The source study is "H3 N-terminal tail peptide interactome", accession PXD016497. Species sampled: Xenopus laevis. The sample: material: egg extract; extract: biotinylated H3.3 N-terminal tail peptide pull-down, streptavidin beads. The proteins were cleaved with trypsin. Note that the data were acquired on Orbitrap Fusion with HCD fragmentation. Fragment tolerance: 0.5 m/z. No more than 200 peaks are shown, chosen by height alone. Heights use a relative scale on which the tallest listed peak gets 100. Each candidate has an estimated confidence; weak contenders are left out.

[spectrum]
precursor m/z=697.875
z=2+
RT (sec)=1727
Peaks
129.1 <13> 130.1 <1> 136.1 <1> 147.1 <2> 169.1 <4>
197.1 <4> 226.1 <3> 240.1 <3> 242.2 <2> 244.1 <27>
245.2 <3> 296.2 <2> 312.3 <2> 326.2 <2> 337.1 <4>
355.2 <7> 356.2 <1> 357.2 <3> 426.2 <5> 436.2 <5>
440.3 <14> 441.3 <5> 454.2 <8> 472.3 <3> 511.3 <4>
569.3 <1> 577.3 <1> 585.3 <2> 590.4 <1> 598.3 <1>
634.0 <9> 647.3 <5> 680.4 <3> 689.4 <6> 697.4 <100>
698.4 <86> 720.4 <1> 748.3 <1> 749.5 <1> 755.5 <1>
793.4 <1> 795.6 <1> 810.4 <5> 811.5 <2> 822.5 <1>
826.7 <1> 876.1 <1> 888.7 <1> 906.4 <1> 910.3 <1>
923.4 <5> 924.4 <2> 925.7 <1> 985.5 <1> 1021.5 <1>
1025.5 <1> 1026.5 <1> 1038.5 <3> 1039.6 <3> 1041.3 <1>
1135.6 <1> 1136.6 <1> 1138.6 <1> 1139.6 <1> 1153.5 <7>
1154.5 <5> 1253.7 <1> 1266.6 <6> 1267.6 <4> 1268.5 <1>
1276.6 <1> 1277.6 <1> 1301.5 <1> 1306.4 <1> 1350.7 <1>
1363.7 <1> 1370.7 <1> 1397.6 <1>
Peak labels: 147.1 (y1 +K), 590.4 (y4 +TWR), 647.3 (y5 +G), 810.4 (y6 +Y), 923.4 (y7 +L), 1038.5 (y8 +D), 1153.5 (y9 +D), 577.3 (y9++), 1266.6 (y10 +L), 634.0 (y10++), 242.2 (b2 +KL), 357.2 (b3 +D), 585.3 (b5 +DL), 748.3 (b6 +Y), 129.1 (y1-H2O), 793.4 (y6-NH3), 1021.5 (y8-NH3), 1135.6 (y9-H2O), 1136.6 (y9-NH3), 454.2 (b4-H2O), 720.4 (a6), 136.1 (immonium Y), 811.5 (y6 isotope), 924.4 (y7 isotope), 1154.5 (y9 isotope), 1267.6 (y10 isotope)
Ranking:
* KLDDLYGTWRK 99%
Elemental formula: C64H99N17O18; Intensity explained: 22%; Backbone bonds with an ion: 8 of 10; Measured neutral mass: 1393.735 Da